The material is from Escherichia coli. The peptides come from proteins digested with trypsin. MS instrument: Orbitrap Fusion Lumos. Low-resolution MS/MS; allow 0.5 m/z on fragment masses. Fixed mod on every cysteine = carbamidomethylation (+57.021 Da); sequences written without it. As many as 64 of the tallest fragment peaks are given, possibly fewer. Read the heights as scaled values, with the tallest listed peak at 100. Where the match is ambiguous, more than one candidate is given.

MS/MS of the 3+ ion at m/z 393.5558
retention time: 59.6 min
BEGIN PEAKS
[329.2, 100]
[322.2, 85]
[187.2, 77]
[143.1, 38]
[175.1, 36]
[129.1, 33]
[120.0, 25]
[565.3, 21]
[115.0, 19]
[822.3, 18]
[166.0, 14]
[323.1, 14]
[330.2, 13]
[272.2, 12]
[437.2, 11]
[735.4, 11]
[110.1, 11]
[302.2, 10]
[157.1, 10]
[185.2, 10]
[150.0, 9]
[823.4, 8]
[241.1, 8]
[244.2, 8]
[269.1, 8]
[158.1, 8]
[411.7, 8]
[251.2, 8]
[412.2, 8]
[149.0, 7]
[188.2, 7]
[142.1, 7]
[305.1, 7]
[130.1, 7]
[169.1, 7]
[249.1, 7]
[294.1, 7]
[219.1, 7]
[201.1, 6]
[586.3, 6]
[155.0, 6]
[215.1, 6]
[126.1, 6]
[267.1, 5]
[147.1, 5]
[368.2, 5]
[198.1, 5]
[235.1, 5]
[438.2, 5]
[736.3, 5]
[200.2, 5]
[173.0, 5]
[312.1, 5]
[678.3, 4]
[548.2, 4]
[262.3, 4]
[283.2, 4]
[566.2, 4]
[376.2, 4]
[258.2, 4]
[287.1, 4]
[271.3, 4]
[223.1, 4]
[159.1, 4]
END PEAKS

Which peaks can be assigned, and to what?
y(1) +R at 175.1 | y(2) +F at 322.2 | y(3) +D at 437.2 | y(3)++ at 219.1 | y(4) +K at 565.3 | y(4)++ at 283.2 | y(6) +GI at 735.4 | y(6)++ at 368.2 | y(7) +S at 822.3 | y(7)++ at 411.7 | b(2) +TL at 215.1 | b(6)++ at 251.2 | y(1)-H2O at 157.1 | y(2)-NH3 at 305.1 | a(2) at 187.2 | a(3) at 258.2 | a(4) at 329.2 | F immonium at 120.0 | y(4) 13C at 566.2 | y(6) 13C at 736.3 | y(7) 13C at 823.4

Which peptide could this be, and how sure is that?
TLAASGIKDFR
Match confidence: 99%

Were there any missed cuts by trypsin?
missed=1; after K8.

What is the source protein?
Enoyl-[acyl-carrier-protein] reductase [NADH] FabI (fabI, P0AEK5), residues 194 to 204.